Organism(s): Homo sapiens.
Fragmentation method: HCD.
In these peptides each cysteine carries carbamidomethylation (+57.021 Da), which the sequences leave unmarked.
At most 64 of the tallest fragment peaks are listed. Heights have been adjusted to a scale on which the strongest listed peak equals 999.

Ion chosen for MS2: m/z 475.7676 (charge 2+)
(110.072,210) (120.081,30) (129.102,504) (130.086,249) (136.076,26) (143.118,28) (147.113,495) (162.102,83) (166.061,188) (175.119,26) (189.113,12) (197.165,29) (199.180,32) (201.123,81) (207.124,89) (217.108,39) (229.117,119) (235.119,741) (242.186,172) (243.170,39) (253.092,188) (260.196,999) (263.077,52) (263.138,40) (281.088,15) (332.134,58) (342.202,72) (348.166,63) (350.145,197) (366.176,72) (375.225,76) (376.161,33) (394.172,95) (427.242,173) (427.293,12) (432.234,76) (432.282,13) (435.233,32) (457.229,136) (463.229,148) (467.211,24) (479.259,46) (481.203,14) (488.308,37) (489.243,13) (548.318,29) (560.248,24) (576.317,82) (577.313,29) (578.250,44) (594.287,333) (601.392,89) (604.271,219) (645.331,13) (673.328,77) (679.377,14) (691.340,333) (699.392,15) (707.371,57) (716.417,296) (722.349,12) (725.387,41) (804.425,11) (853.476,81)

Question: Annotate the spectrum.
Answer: 147.113 y1, 260.196 y2, 375.225 y3, 488.308 y4, 601.392 y5, 716.417 y6, 853.476 y7, 427.242 y7^2+, 235.119 b2, 350.145 b3, 463.229 b4, 576.317 b5, 691.340 b6, 804.425 b7, 129.102 y1-H2O, 130.086 y1-NH3, 242.186 y2-H2O, 243.170 y2-NH3, 699.392 y6-NH3, 217.108 b2-H2O, 332.134 b3-H2O, 673.328 b6-H2O, 207.124 a2, 435.233 a4, 548.318 a5, 201.123 internal DL-CO, 229.117 internal DL, 253.092 internal HD, 342.202 internal DLL, 366.176 internal HDL, 457.229 internal DLLD, 479.259 internal HDLL, 110.072 immonium H

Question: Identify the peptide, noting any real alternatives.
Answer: PHDLLDIK
Chance of being right: 0.99

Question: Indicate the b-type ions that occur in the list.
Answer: b2, b3, b4, b5, b6 and b7.

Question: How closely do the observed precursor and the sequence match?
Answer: Compared with the calculated m/z (475.7689), the error amounts to -2.8 ppm.